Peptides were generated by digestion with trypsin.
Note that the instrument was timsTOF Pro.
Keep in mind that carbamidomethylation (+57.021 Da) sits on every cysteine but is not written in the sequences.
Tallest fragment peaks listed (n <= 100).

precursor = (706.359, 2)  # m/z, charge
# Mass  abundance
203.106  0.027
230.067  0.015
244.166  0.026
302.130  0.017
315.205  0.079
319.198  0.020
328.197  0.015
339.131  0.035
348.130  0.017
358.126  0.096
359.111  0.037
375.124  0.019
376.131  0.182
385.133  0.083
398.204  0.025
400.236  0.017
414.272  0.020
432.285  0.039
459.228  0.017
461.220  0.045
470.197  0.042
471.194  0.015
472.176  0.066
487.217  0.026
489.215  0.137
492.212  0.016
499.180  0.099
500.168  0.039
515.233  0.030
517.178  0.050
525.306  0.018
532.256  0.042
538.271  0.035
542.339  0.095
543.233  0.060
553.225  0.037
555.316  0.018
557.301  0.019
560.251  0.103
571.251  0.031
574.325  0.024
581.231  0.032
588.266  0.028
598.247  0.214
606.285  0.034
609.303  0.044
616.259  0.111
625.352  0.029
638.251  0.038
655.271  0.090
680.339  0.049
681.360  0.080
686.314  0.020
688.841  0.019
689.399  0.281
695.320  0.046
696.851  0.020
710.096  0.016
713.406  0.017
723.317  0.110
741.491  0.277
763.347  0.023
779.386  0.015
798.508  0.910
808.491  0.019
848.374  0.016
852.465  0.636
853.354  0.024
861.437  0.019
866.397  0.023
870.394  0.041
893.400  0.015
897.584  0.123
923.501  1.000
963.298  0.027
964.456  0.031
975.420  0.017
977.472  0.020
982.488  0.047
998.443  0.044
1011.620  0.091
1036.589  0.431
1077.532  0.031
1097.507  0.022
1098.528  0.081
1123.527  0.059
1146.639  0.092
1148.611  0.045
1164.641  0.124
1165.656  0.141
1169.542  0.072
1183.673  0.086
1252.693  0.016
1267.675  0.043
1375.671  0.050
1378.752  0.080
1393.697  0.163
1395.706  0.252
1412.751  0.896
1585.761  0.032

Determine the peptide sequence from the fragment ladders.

In neutral form, the 2+ precursor at m/z 706.359 has a mass of 1410.703 Da.

y series, C-terminal residue first, counted from water plus a proton (19.018):
y2 244.166: +225.148 = tentatively K + P, order unknown
y3 315.205: +71.039 = A
y4 414.272: +99.067 = V
y5 542.339: +128.067 = Q
y6 689.399: +147.060 = F
y7 852.465: +163.066 = Y
y8 923.501: +71.036 = A
y9 1036.589: +113.088 = L/I
y10 1164.641: +128.052 = Q
Interval from the last y ion to the full peptide (MH+): 247.07 = tentatively C(+57.02) + S, order unknown

b series, read from the N-terminus, beginning at a proton (1.007):
b? 376.131: +375.124 = an unassigned stretch
b? 489.215: +113.084 = L/I
b? 560.251: +71.036 = A
b? 723.317: +163.066 = Y
b? 870.394: +147.077 = F
b? 998.443: +128.049 = Q
b? 1097.507: +99.064 = V
Gap between the last b ion and the whole peptide (MH+, less water): 296.19 = an unassigned stretch

Partial sequence: <gap 247.07>QLAYFQVA<gap 225.148>. Leu and Ile weigh the same, so both are written L.

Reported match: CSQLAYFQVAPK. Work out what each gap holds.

247.07: C[Carbamidomethyl]S, 247.063 by calculation
225.148: PK, 225.148 by calculation
Calculated mass 1410.697 Da; observed 1410.703 Da.

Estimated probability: 0.99
Marked peaks: 923.501 (y8) | 852.465 (y7) | 1036.589 (y9) | 689.399 (y6) | 376.131 (b3) | 489.215 (b4) | 1164.641 (y10) | 723.317 (b6) | 560.251 (b5) | 542.339 (y5) | 315.205 (y3) | 543.233 (b5-NH3) | 695.320 (a6) | 461.220 (a4) | 998.443 (b8) | 532.256 (a5) | 870.394 (b7) | 538.271 (int YFQV) | 244.166 (y2) | 853.354 (b7-NH3) | 1097.507 (b9) | 414.272 (y4) | 525.306 (y5-NH3) | 348.130 (a3)